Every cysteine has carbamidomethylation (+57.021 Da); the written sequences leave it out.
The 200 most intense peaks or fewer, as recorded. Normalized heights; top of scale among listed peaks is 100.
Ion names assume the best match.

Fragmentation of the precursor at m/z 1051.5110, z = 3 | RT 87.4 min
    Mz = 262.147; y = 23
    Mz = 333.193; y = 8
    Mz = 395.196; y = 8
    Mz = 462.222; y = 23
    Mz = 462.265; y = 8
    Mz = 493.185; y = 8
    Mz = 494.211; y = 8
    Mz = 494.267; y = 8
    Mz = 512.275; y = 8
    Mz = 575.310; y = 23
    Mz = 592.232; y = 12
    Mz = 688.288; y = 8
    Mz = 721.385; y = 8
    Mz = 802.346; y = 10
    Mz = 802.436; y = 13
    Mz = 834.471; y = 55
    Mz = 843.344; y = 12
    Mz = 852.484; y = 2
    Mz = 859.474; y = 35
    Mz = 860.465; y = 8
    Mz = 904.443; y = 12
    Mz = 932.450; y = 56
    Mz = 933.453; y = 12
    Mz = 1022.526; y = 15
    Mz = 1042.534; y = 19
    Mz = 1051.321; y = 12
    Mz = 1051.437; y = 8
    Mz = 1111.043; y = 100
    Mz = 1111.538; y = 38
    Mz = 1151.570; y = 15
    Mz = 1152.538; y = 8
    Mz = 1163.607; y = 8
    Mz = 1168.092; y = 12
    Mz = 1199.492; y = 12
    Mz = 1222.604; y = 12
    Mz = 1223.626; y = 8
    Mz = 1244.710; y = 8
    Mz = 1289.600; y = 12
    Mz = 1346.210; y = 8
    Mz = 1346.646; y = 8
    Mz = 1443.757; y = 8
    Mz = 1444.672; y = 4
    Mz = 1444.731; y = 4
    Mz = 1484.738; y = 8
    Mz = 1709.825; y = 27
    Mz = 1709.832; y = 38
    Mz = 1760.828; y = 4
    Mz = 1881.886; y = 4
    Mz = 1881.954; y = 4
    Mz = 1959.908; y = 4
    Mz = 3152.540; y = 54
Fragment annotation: y2 at 262.147; y3 at 333.193; b4-H3PO4 at 395.196; y4 at 462.222; b4 at 493.185; b5-H3PO4 at 494.267; PIEAT internal at 512.275; y5 at 575.310; b5 at 592.232; b6-H2O at 688.288; b7-H3PO4 at 721.385; b7-NH3 at 802.346; y7 at 802.436; b8-H3PO4 at 834.471; y8 at 859.474; y8 M+1 at 860.465; a8 at 904.443; b8 at 932.450; b8 M+1 at 933.453; y9 at 1022.526; y20^2 at 1111.043; y20^2 M+1 at 1111.538; y10 at 1151.570; y11 at 1222.604; y11 M+1 at 1223.626; b12-H3PO4 at 1244.710; b13 at 1443.757; y26^2 at 1444.731; y27-NH3^2 at 1484.738; y15 at 1709.825; y17 at 1881.886; parent at 3152.540
Sequences that fit:
1. S[+79.9663]PVEVNLIPIEATPENFAEYGQVIEASR (0.99)
Elemental formula: C137H215N34O49P
Calculated monoisotopic mass: 3151.5115 Da
Bond coverage: 15 of 27
Residues whose order the peaks leave open: S1-P2, V3-E4, N6-I8, P9-E11, A12-T13, P14-F17, Q22-V23, S27-R28

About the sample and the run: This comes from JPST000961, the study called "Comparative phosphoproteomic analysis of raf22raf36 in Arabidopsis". The sample was prepared from Arabidopsis thaliana. The study examines how the Raf-like kinases Raf36 and Raf22, which act downstream of SnRK2 kinases, shape abscisic acid (ABA) signalling in Arabidopsis. Phosphoproteomes of wild-type and raf22raf36-1 double mutant plants were compared to find proteins phosphorylated downstream of these kinases. Digest: trypsin. Mass spectrometer: TripleTOF 5600.